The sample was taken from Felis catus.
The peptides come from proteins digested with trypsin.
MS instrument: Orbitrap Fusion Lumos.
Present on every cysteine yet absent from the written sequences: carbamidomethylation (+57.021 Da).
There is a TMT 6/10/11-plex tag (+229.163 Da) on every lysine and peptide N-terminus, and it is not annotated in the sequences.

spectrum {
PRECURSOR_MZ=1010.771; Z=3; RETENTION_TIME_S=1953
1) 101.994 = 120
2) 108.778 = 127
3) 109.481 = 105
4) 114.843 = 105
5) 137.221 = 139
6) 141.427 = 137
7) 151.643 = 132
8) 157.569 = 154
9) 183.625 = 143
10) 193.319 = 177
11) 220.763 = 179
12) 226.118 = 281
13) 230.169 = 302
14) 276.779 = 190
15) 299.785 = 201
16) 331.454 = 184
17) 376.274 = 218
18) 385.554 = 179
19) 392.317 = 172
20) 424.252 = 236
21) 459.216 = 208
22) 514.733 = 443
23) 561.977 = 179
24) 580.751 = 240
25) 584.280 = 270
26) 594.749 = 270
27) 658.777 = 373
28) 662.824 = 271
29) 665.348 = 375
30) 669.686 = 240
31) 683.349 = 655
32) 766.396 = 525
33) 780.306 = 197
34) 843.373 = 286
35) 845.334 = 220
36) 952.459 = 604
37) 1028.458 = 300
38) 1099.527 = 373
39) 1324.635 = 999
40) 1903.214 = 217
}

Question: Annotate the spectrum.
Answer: y1 +K at 376.274 | y3 +CE at 665.348 | y4 +T at 766.396 | y6 +GE at 952.459 | y7 +F at 1099.527 | y10 +PGA at 1324.635 | y10^2 at 662.824 | b2 +GH at 424.252 | b3 +C at 584.280 | b4 +V at 683.349 | b5 +C at 843.373 | b7 +GQ at 1028.458 | b7^2 at 514.733 | b8^2 +C at 594.749 | b9^2 +Q at 658.777 | b11-18^2 at 780.306 | internal PGA at 226.118 | tag ion at 230.169

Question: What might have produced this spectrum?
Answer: GHCVCGQCQCTEPGAFGETCEK
Estimated confidence: 99%
Alternative assignments: nothing close

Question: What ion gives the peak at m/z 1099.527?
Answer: That peak, m/z 1099.527, is y7: the last 7 residues (FGETCEK), charge 1+.

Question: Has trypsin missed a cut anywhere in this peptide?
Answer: There are none.